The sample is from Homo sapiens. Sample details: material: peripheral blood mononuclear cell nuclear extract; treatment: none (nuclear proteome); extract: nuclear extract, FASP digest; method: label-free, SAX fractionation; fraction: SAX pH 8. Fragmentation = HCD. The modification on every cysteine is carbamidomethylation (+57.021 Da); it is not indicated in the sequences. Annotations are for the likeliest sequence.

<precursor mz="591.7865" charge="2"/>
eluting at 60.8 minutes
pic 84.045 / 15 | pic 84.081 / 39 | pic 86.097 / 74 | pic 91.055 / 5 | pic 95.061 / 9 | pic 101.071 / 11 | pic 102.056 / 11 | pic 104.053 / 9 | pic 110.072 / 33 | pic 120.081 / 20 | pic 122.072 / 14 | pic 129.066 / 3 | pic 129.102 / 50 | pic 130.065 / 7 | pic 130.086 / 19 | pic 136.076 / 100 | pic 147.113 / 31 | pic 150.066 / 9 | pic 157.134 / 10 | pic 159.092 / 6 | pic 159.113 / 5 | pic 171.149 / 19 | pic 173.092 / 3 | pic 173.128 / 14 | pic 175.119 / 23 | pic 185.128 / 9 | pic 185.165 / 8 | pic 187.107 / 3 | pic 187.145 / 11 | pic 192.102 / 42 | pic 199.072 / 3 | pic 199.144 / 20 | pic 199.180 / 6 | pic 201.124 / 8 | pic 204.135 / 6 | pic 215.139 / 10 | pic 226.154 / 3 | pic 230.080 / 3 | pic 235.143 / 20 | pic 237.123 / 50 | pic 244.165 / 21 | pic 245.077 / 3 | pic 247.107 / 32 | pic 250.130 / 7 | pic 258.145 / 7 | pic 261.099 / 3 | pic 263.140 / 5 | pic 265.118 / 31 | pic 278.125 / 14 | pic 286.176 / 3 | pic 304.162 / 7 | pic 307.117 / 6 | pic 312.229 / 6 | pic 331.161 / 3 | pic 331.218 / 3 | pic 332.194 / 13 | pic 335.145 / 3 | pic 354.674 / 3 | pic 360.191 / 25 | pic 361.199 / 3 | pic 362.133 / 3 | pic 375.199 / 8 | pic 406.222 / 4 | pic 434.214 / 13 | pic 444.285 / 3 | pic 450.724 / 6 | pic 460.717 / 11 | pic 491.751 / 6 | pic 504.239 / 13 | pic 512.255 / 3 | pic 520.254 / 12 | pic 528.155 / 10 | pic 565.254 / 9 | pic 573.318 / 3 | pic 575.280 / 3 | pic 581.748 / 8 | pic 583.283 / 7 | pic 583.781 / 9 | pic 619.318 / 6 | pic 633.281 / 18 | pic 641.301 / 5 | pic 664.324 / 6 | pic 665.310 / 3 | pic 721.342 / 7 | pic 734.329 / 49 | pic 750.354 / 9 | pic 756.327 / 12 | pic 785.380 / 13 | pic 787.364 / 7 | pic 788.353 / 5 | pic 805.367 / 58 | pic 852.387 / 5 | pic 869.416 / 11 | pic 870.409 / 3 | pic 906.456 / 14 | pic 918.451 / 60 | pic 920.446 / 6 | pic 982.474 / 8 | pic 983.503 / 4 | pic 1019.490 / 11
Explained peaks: immonium E-H2O at 84.05 | immonium L/I at 86.10 | immonium E at 102.06 | immonium Y at 136.08 | internal LA-CO at 157.13 | internal AT at 173.09 | y1 at 175.12 | internal LA at 185.13 | internal TL-CO at 187.15 | internal TL at 215.14 | a2 at 237.12 | b2-H2O at 247.11 | b2 at 265.12 | internal TLA at 286.18 | y2 at 304.16 | b3-H2O at 360.19 | y3 at 375.20 | y8-H2O²⁺ at 450.72 | y4 at 504.24 | y5 at 633.28 | y6 at 734.33 | y7-H2O at 787.36 | y7 at 805.37 | y8 at 918.45 | y9 at 1019.49
Likeliest peptide: YTLATEEAER
Conf.: very high
Other candidates: none
PTMs: none; Error: +1.7 ppm; Explained intensity: 46%; Bonds covered: 9 of 9; Protein's organism: Homo sapiens; Neutral mass: 1181.558 Da; Stretches of unproven order: none